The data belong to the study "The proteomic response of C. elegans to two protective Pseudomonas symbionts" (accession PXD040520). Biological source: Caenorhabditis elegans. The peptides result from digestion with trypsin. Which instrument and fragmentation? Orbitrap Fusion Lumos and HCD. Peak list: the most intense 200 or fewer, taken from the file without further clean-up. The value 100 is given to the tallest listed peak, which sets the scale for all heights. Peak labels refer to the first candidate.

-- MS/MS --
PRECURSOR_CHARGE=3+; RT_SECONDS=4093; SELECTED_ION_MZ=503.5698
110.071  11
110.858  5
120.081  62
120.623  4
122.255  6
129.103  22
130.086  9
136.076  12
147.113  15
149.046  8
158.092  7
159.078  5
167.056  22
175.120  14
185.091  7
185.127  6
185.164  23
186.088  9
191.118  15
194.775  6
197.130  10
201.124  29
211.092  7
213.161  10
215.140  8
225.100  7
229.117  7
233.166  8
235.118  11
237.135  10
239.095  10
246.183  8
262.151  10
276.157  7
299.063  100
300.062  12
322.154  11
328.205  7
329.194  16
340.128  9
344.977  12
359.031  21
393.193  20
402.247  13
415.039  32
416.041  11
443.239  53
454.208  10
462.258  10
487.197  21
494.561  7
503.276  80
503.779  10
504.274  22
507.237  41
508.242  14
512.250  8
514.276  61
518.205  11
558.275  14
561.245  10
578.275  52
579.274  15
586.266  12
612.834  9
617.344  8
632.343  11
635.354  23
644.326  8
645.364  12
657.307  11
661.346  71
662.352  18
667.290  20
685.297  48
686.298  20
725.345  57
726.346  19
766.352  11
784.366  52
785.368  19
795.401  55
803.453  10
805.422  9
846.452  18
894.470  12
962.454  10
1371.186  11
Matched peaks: 175.12: y1+ +R, 322.15: y2+ +M(ox), 393.19: y3+ +A, 507.24: y4+ +N, 578.28: y5+ +A, 725.35: y6+ +F, 685.30: b6+, 784.37: b7+ +V, 158.09: y1-NH3+, 329.19: y3-CH4SO+, 443.24: y4-CH4SO+, 514.28: y5-CH4SO+, 561.25: y5-NH3+, 661.35: y6-CH4SO+, 667.29: b6-H2O+, 766.35: b7-H2O+, 657.31: a6+, 340.13: internal HSD, 487.20: internal HSDF, 110.07: H immonium, 120.08: F immonium, 508.24: y4+ M+1, 579.27: y5+ M+1, 662.35: y6-CH4SO+ M+1, 686.30: b6+ M+1, 726.35: y6+ M+1, 785.37: b7+ M+1
Proposed peptide: TPHSDFVFANAM(ox)R
Match confidence: confident, 99%
PTMs: oxidation on M12 | Elemental formula: C66H97N19O20S | Matched intensity: 46% | Backbone bonds with an ion: 7 of 12 | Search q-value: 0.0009 | Species: Caenorhabditis elegans